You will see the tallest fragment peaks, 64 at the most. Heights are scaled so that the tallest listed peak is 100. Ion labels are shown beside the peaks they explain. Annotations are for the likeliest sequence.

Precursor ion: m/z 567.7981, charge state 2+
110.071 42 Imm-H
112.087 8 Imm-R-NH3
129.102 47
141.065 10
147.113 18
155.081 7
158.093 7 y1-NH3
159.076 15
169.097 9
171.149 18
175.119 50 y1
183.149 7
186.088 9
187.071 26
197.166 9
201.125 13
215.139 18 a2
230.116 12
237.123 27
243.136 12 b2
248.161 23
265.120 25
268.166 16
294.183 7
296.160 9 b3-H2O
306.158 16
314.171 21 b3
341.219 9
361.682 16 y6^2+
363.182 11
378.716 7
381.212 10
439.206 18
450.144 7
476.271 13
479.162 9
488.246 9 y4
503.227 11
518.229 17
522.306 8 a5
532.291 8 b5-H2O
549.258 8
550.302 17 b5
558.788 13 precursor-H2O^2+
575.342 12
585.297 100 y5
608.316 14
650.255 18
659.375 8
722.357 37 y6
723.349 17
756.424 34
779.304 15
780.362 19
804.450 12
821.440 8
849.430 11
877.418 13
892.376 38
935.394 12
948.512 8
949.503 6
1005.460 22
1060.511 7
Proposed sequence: ELAVHPSPER 99%
Modifications: none
Chemical formula: C49H79N15O16
Calculated mass: 1133.5829 Da
Error: -1.1 ppm
Matched intensity: 35%
Backbone bonds with an ion: 6 of 9
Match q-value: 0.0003
Protein match: Tankyrase 1 binding protein 1 (TNKS1BP1, A0A3Q1N4H7)
Protein positions: 366-375
Taxon: Bos taurus
Neutral mass: 1133.582 Da

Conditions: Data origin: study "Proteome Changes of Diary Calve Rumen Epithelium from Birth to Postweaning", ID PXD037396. The sample material stems from Bos taurus. Conditions of this sample: strain: Holstein; material: rumen epithelium. Peptides were generated by digestion with trypsin. For these measurements the instrument was Q Exactive HF and fragmentation was done by HCD.